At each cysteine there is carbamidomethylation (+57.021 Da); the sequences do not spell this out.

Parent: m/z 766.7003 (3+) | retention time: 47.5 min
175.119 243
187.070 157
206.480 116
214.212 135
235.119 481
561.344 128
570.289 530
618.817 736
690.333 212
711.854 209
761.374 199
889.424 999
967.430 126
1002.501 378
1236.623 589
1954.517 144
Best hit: ADGSGNNFLWPHIGAAGSHYAR - probable, 90%
Chemical formula: C102H144N32O30
Precursor error: +2.8 ppm
Share of listed intensity explained: 88%
Bond coverage: 9 of 21
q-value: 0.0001
Protein match: linoleate 8R-lipoxygenase (ASPBRDRAFT_127895, A0A1L9UH05)
Neutral mass: 2297.079 Da
Residues whose order the peaks leave open: A1-D2, G3-L9, G14-A15, G17-A21
Fragment matches: 889.424 -> y9, 618.817 -> y12++, 1236.623 -> y12, 570.289 -> y11++, 235.119 -> internal PH, 1002.501 -> y10, 175.119 -> y1, 690.333 -> y6, 711.854 -> y13++, 761.374 -> y7, 187.070 -> b2

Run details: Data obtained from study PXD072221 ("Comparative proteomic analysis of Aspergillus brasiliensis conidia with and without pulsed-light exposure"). The sample was prepared from Aspergillus brasiliensis CBS 101740. The enzyme used for digestion was trypsin. The spectra were recorded on Q Exactive HF.